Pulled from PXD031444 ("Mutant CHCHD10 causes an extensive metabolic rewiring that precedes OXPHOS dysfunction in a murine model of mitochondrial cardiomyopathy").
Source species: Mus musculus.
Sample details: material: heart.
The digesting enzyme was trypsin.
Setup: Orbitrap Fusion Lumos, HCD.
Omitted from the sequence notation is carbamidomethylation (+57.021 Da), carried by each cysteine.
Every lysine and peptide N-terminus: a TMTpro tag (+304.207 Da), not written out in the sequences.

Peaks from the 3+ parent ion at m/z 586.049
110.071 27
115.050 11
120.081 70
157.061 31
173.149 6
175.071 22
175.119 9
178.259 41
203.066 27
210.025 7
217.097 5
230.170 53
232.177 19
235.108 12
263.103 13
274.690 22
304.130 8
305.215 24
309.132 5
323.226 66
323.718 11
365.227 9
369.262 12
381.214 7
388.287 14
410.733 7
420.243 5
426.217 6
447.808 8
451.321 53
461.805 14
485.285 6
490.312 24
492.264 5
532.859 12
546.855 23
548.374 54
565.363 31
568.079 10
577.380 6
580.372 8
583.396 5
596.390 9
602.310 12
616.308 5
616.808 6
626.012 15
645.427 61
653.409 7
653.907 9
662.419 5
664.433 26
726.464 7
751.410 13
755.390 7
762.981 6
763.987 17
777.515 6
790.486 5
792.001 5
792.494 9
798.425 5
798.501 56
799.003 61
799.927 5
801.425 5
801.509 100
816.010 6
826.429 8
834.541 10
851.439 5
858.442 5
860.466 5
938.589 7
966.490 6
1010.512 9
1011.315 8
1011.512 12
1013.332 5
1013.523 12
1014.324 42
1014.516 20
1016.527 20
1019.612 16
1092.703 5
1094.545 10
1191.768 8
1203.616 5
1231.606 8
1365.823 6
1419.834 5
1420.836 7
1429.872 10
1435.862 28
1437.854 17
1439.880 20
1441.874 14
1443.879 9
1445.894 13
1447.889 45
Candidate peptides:
1) KGQGIVNK (high, 99%)
Calculated mass: 1755.1188 Da; Bond coverage: 6 of 7; From protein: Nebulette (Nebl, Q0II04); Position in protein: 199-206; Protein's organism: Mus musculus; Order not fixed by the main ion series: G2-Q3
Identified fragments: intact tag = 305.215; b1^2 = 369.262; y1 = 451.321; b3^2 = 461.805; b4^2 = 490.312; b5^2 = 546.855; y2 = 565.363; parent-17^3 = 580.372; b6^2 = 596.390; b7^2 = 653.409; b7^2+i = 653.907; y3 = 664.433; y4 = 777.515; y5 = 834.541; y7 = 1019.612; b5 = 1092.703; b6 = 1191.768